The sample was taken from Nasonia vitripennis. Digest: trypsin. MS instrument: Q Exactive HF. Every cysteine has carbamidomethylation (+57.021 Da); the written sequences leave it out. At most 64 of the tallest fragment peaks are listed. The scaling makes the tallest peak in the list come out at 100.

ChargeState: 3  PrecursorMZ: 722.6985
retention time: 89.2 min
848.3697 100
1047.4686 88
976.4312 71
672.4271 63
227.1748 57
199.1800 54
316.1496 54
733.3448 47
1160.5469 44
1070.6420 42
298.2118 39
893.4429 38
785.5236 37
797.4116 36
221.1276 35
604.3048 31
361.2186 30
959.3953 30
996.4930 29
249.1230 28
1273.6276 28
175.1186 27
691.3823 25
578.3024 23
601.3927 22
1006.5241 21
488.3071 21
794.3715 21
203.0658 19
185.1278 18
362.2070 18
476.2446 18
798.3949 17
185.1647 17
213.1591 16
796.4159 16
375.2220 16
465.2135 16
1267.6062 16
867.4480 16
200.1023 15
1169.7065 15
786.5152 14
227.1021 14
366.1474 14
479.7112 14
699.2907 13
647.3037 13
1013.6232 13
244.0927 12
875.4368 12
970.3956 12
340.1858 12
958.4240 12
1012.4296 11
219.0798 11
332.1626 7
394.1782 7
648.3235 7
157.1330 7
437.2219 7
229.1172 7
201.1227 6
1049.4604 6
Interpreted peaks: y7 = 848.3697; y9 = 1047.4686; y8 = 976.4312; int LI = 227.1748; int LI-CO = 199.1800; b3 = 316.1496; y6 = 733.3448; y10 = 1160.5469; int LIA = 298.2118; b8 = 893.4429; y5 = 604.3048; y3 = 361.2186; y8-NH3 = 959.3953; y11 = 1273.6276; y1 = 175.1186; b9 = 1006.5241; b7 = 794.3715; b2 = 203.0658; int IA = 185.1278; y4 = 476.2446; int VI-CO = 185.1647; int VI = 213.1591; int AM(ox)FV = 465.2135; int AQ = 200.1023; int AM(ox)F = 366.1474; y8-H2O^2 = 479.7112; b6 = 647.3037; int QD = 244.0927; b8-H2O = 875.4368; y8-H2O = 958.4240; int AM(ox) = 219.0798; int IAM(ox) = 332.1626; int M(ox)FV = 394.1782; int IA-CO = 157.1330; int DL = 229.1172; int DL-CO = 201.1227
Candidates:
1. SDLIAM(ox)FVILAQDEQDSVR, high
Modifications: oxidation on M6 | Chemical formula: C93H152N24O33S | Precursor error: +2.9 ppm | From protein: Protein phosphatase PP2A regulatory subunit A (100117468, A0A7M7T7M8) | Species: Nasonia vitripennis